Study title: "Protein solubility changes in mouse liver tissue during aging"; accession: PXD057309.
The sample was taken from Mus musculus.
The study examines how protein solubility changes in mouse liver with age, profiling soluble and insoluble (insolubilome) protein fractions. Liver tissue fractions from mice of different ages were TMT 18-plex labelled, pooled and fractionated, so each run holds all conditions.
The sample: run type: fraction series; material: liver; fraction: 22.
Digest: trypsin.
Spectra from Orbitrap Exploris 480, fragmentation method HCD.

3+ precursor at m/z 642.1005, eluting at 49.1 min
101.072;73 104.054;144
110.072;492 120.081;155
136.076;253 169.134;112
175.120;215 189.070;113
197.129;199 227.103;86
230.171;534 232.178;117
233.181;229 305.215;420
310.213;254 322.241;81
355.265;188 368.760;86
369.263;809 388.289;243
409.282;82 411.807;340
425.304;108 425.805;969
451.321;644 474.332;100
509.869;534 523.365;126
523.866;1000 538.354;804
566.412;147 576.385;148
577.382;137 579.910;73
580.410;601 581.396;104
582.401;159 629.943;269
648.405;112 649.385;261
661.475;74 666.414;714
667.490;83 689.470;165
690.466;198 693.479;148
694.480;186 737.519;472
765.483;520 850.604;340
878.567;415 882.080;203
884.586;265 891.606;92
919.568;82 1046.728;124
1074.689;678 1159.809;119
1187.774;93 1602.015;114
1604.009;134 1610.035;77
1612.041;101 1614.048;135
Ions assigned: y1 +K(+304.21) = 451.321, y2 +S = 538.354, y3 +Q = 666.414, y4 +V = 765.483, y5 +L = 878.567, y7 +PV = 1074.689, y8 +I = 1187.774, b1 +(+304.21)-K(+304.21) = 737.519, b1 2+ = 369.263, b2 +I = 850.604, b2 2+ = 425.805, b3 2+ +P = 474.332, b4 +V = 1046.728, b4 2+ = 523.866, b5 +L = 1159.809, b5 2+ = 580.410, b6 2+ +V = 629.943, y3-H2O = 648.405, y3-NH3 = 649.385, internal PV-CO = 169.134, internal PV = 197.129, internal IPV = 310.213, internal PVLV = 409.282, immonium Q = 101.072, cleaved tag = 305.215
Sequence: (+304.21)-K(+304.21)IPVLVQSK(+304.21) (confidence 0.99)
Mods: a TMTpro tag on the N-terminus, a TMTpro tag on K1 and a TMTpro tag on K9; Chemical formula: C71[13C]21H161N15[15N]6O21; Precursor mass error: +4.9 ppm; Intensity explained: 60%; Order not fixed by the main ion series: none